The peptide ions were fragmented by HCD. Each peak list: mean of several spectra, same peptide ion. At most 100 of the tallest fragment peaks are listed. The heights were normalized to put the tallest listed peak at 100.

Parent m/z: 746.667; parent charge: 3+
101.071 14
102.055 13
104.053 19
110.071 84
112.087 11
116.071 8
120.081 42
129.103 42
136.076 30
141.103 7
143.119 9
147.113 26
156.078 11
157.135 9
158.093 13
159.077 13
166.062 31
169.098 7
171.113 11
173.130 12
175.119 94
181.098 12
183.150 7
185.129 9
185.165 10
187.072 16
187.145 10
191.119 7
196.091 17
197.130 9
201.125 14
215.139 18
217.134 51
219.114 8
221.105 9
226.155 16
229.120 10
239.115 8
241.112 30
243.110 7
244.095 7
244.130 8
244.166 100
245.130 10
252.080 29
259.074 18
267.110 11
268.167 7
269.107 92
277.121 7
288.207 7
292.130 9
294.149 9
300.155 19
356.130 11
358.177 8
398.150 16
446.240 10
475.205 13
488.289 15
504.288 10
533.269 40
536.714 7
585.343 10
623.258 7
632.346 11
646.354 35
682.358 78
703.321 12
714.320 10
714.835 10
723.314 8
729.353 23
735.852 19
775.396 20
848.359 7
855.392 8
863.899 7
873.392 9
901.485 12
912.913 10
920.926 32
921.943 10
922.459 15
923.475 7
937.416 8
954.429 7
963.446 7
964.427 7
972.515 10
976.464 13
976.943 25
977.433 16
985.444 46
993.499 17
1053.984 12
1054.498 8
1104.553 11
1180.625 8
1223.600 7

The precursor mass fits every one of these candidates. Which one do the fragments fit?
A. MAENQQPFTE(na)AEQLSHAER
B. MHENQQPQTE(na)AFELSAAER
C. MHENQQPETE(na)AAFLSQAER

It's B: MHENQQPQTE(na)AFELSAAER. Looking at matched b and y ions, we get 3 for A, 15 for B and 8 for C.

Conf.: confident, 99%
Fragment matches:
| m/z | ion |
|---|---|
| 101.071 | imm Q |
| 102.055 | imm E |
| 104.053 | imm M |
| 110.071 | imm H |
| 112.087 | imm R-17 |
| 120.081 | imm F |
| 158.093 | y(1)-17 |
| 175.119 | y(1) |
| 241.112 | a(2) |
| 269.107 | b(2) |
| 358.177 | y(3)-17 |
| 398.150 | b(3) |
| 446.240 | y(4) |
| 533.269 | y(5) |
| 623.258 | b(10)^2 |
| 646.354 | y(6) |
| 735.852 | y(13)^2 |
| 775.396 | y(7) |
| 855.392 | y(15)-17^2 |
| 863.899 | y(15)^2 |
| 920.926 | y(16)^2 |
| 922.459 | y(8) |
| 923.475 | y(8) isotope |
| 976.464 | y(9)-17 |
| 976.943 | y(17)-17^2 |
| 977.433 | y(17)-17^2 isotope |
| 985.444 | y(17)^2 |
| 993.499 | y(9) |
| 1053.984 | y(18)^2 |
| 1054.498 | y(18)^2 isotope |